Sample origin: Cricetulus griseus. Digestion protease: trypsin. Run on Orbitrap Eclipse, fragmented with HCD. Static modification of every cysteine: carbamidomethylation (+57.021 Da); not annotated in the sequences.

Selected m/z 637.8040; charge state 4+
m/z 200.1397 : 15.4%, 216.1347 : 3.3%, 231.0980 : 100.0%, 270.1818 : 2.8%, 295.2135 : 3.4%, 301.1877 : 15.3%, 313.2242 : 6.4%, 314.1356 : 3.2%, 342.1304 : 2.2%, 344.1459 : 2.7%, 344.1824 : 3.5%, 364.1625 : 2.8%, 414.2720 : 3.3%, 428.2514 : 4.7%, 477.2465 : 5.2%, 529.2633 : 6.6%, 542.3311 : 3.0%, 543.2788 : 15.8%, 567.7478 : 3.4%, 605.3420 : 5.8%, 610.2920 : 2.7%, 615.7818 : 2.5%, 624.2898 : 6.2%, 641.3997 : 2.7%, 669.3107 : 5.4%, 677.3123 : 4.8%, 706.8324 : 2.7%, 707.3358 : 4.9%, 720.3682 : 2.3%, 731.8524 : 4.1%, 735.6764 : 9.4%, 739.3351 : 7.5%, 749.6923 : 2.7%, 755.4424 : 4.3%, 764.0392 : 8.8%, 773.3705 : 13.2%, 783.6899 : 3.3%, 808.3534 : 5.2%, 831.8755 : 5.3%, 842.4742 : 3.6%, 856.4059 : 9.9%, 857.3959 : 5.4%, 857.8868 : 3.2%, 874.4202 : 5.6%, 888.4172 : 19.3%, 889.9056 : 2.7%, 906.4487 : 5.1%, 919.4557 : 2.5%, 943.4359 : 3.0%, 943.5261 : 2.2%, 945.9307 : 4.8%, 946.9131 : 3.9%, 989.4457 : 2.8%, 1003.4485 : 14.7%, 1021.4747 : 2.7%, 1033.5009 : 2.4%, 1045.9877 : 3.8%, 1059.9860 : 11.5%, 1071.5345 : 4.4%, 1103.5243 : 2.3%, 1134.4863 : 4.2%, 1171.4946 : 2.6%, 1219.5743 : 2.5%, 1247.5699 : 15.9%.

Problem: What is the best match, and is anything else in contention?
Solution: AKIDDPTDSKPEDWDKPEHIPD, probability 99%

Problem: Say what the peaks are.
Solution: b2 (200.1397); int. SK (216.1347); y2 (231.0980); b3-H2O (295.2135); b3 (313.2242); int. DPT (314.1356); int. PED (342.1304); int. IDD (344.1459); y3 (344.1824); int. PEH (364.1625); b4 (428.2514); int. PEHI (477.2465); int. PTDSK (529.2633); b5 (543.2788); y17 3+ (669.3107); b13 2+ (706.8324); y6 (707.3358); b19 3+ (735.6764); y12 2+ (739.3351); b20 3+ (773.3705); y20 3+ (783.6899); b8 (856.4059); b9 (943.4359); y16-H2O 2+ (945.9307); b10 (1071.5345)

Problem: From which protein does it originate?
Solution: Calreticulin (CALR, Q8K3H7), residues 223 to 244 (other genes whose proteins hold it: 1).

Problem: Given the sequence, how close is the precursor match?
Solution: We calculate m/z 637.8014, so the error is +4.1 ppm.

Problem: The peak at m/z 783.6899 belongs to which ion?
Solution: Identity of m/z 783.6899: y20 3+ - the last 20 residues (IDDPTDSKPEDWDKPEHIPD), charge 3+.

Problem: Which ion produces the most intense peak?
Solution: The m/z 231.0980 peak is y2, meaning the last 2 residues (PD), charge 1+.